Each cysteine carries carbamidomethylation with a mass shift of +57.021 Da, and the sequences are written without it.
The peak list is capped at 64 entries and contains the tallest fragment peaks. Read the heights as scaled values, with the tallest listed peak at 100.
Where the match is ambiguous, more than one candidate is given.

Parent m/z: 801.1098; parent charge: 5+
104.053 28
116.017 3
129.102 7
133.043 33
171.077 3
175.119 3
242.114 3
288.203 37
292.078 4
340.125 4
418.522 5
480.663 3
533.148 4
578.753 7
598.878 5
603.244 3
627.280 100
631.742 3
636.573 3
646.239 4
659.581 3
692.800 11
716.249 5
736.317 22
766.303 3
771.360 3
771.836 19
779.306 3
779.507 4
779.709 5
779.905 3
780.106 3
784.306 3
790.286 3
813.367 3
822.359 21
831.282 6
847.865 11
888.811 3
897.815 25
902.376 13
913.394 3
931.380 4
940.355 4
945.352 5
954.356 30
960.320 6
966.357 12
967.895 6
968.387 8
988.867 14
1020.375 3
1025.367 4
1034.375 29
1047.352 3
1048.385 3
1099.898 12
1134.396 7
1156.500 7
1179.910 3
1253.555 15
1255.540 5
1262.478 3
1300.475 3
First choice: SDHSSSDDESSKPCCDLCMCTASMPPQCHCADIR
Conf.: near certain
PTMs: only the fixed ones | Elemental formula: C152H241N49O62S8 | Monoisotopic mass: 4000.4977 Da | Intensity explained: 80% | Cleavages seen: 20 of 33 | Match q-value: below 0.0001 | Residues whose order the peaks leave open: S1-H3, S4-D7, S11-K12, P13-D16, P26-Q27, H29-D32
Marked peaks:
* 104.05 = Imm-M
* 133.04 = Imm-C(cam)
* 175.12 = y1+
* 288.20 = y2+
* 292.08 = CM internal
* 340.13 = b3+
* 418.52 = y10+++
* 480.66 = b9++
* 533.15 = PCCD internal
* 578.75 = y9++
* 598.88 = b16+++
* 627.28 = y10++
* 631.74 = b12++
* 636.57 = b17+++
* 692.80 = y11++
* 716.25 = b7+
* 736.32 = y12++
* 771.36 = y6+
* 771.84 = y13++
* 822.36 = y14++
* 831.28 = b8+
* 888.81 = b16-H2O++
* 897.82 = b16++
* 902.38 = y15++
* 931.38 = y7+
* 945.35 = b17-H2O++
* 954.36 = b17++
* 960.32 = b9+
* 967.90 = y16++
* 1025.37 = b18-H2O++
* 1034.38 = b18++
* 1047.35 = b10+
* 1099.90 = b19++
* 1156.50 = y9+
* 1179.91 = b20++
* 1253.56 = y10+
* 1262.48 = b12+

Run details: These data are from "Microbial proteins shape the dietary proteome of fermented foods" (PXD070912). Sample conditions: material: tempeh; extract: SDS lysate, S-Trap tryptic peptides. For digestion, trypsin was used. The instrument in this experiment was Orbitrap Exploris 480; ions were fragmented by HCD.